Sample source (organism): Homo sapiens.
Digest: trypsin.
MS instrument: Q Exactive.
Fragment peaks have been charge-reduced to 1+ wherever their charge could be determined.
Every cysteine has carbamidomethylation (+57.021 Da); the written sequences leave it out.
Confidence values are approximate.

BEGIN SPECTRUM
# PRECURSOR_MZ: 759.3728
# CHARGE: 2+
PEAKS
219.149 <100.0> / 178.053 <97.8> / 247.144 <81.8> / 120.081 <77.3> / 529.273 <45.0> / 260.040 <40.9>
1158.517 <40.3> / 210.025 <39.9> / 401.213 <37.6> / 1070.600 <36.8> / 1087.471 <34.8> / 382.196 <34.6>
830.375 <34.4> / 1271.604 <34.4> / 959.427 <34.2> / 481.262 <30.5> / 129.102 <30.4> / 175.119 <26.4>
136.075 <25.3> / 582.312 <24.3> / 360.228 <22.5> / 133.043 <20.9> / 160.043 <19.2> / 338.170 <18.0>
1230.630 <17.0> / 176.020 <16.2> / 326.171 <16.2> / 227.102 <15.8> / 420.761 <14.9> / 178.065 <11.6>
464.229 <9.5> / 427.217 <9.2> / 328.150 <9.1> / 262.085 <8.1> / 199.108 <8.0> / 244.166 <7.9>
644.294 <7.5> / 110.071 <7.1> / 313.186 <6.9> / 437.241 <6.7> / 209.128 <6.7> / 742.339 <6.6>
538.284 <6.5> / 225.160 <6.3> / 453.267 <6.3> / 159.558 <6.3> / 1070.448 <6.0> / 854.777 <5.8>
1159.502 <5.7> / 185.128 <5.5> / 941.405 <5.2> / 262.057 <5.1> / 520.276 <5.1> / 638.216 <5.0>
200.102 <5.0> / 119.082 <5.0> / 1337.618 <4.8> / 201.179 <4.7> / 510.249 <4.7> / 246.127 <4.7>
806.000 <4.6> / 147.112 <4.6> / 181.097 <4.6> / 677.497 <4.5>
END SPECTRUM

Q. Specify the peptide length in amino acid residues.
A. Length: 12 residues.

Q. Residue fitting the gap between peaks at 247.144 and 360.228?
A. The match is leucine or isoleucine (L/I): gap 113.084, residue mass 113.084.

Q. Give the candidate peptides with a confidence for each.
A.
#1 FVLAQEWDQPER, very strong, 99%

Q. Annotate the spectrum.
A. 120.08 (immonium F), 175.12 (y1), 185.13 (int. LA), 199.11 (int. PE-CO), 200.10 (int. AQ), 219.15 (a2), 227.10 (int. PE), 247.14 (b2), 313.19 (int. LAQ), 360.23 (b3), 401.21 (y3), 529.27 (y4), 644.29 (y5), 830.38 (y6), 941.41 (y7-H2O), 959.43 (y7), 1070.45 (y8-NH3), 1087.47 (y8), 1158.52 (y9), 1271.60 (y10)